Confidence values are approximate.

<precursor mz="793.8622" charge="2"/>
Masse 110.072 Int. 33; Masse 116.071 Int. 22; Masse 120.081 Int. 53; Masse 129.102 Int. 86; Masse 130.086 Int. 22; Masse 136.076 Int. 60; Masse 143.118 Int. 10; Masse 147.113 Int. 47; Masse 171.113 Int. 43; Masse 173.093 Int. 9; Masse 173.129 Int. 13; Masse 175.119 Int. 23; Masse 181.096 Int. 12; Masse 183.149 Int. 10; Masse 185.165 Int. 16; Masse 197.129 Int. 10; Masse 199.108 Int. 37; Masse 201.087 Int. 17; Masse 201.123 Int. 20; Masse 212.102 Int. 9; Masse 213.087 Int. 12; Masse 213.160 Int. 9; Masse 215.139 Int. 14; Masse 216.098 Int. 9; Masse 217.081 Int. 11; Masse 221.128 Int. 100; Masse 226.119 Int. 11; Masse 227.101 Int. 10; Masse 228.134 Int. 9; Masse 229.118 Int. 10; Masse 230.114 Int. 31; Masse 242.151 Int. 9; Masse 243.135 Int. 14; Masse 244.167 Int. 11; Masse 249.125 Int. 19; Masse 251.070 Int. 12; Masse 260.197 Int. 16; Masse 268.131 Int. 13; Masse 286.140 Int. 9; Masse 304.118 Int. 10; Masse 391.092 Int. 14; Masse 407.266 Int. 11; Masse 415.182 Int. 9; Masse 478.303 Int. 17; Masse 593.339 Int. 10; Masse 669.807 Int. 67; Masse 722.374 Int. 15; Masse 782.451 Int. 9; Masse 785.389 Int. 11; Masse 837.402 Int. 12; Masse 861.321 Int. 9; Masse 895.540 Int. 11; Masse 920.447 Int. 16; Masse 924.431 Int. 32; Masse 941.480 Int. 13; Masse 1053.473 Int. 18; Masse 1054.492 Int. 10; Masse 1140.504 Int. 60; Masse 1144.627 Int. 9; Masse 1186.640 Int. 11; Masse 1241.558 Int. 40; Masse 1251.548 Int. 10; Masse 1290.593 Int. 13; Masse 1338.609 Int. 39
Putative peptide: TFPTSESDEDAFIK (confident)
Mods: none
Share of listed intensity explained: 58%
Backbone bonds with an ion: 11 of 13
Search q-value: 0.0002
Neutral mass: 1585.710 Da
Residues whose order the peaks leave open: T1-F2, E9-D10
Assignments:
221.128	a2
129.102	y1-H2O
669.807	y12²⁺
1140.504	y10
120.081	immonium F
147.113	y1
171.113	internal PT-CO
1241.558	y11
1338.609	y12
199.108	internal PT
924.431	y8
130.086	y1-NH3
249.125	b2
1053.473	y9
478.303	y4
260.197	y2
722.374	y6
268.131	internal PTS-H2O
181.096	internal PT-H2O
837.402	y7
217.081	internal SE
407.266	y3
415.182	internal PTSE
286.140	internal PTS

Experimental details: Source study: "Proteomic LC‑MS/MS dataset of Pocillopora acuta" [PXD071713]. Sample origin: Pocillopora acuta. The study asks which coral proteins change at the onset of metamorphosis, from swimming planula to the metamorphosis-committed settler (stage 4). Pools of larvae from distinct brooding Pocillopora acuta parent colonies were sampled at both stages to consider maternal carry-over effects. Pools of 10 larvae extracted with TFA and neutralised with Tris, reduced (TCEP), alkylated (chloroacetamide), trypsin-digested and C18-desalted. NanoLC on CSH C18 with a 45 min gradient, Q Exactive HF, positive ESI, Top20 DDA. Sample conditions: material: whole larvae (pool of 10); time: planula larva. Cleavage enzyme: trypsin. Instrument and fragmentation method: Q Exactive HF, HCD.